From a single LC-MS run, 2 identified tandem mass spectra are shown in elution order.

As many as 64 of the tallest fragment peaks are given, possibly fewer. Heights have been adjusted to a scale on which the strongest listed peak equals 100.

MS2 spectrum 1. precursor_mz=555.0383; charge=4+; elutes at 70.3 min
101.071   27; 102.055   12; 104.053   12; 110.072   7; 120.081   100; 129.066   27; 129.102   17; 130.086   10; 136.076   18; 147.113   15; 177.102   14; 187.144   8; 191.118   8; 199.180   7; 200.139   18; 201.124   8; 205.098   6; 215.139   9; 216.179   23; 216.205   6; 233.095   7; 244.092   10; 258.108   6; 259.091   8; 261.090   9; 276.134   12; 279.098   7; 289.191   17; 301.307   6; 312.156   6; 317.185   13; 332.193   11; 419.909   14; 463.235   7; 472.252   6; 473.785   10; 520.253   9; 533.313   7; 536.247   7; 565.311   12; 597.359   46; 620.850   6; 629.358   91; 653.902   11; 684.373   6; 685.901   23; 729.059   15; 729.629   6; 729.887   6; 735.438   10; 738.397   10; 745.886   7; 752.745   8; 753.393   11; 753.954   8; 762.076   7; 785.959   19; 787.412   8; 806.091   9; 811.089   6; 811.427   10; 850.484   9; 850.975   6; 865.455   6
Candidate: GAEEMETVIPVDVM(ox)RRAGIK (0.90)
Identified fragments: 147.113 [y1 +K], 473.785 [y8++], 629.358 [y11++ +PVD], 419.909 [y11+++], 685.901 [y12++ +I], 735.438 [y13++ +V], 785.959 [y14++ +T], 850.484 [y15++ +E], 129.066 [b2 +GA], 258.108 [b3 +E], 129.102 [y1-H2O], 130.086 [y1-NH3], 597.359 [y11-CH4SO++], 620.850 [y11-NH3++], 653.902 [y12-CH4SO++], 101.071 [a2], 312.156 [int. PVD], 102.055 [immonium E], 104.053 [immonium M]

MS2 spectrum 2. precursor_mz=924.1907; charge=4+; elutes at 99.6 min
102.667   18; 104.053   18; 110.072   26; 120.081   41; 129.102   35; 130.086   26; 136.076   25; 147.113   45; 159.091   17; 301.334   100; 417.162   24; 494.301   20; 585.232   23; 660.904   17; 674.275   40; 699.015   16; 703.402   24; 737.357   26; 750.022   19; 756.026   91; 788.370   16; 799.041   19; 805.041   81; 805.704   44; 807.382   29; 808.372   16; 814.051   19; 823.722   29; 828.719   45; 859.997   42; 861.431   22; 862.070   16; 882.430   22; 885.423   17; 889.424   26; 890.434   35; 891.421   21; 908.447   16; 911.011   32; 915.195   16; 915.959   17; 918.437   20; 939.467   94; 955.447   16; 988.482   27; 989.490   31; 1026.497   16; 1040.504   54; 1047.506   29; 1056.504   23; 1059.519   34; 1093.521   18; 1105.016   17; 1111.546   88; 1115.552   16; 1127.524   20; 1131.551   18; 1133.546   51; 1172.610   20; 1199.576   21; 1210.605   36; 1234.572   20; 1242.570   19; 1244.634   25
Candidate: GDRAGVLAGHDNRVSCLGVTDDGM(ox)AVATGSWDSFLK (0.90)
Identified fragments: 147.113 [y1 +K], 494.301 [y4 +SFL], 882.430 [y7 +SWD], 939.467 [y8 +G], 1040.504 [y9 +T], 1111.546 [y10 +A], 1210.605 [y11 +V], 861.431 [b17++], 1047.506 [b21++], 1105.016 [b22++ +D], 1133.546 [b23++ +G], 756.026 [b23+++], 805.041 [b24+++ +M(ox)], 1242.570 [b25++ +A], 828.719 [b25+++], 885.423 [b27+++ +VA], 129.102 [y1-H2O], 130.086 [y1-NH3], 1093.521 [y10-H2O], 104.053 [immonium M], 110.072 [immonium H], 120.081 [immonium F], 159.091 [immonium W]

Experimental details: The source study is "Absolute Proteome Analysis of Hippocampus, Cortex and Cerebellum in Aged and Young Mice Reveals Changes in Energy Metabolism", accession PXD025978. The analysed material came from Mus musculus. Experimental condition: strain: C57BL/10J; extract: SDS lysate, MED FASP LysC and trypsin digest. Proteins were subjected to digestion with trypsin. These are HCD spectra acquired on Q Exactive HF.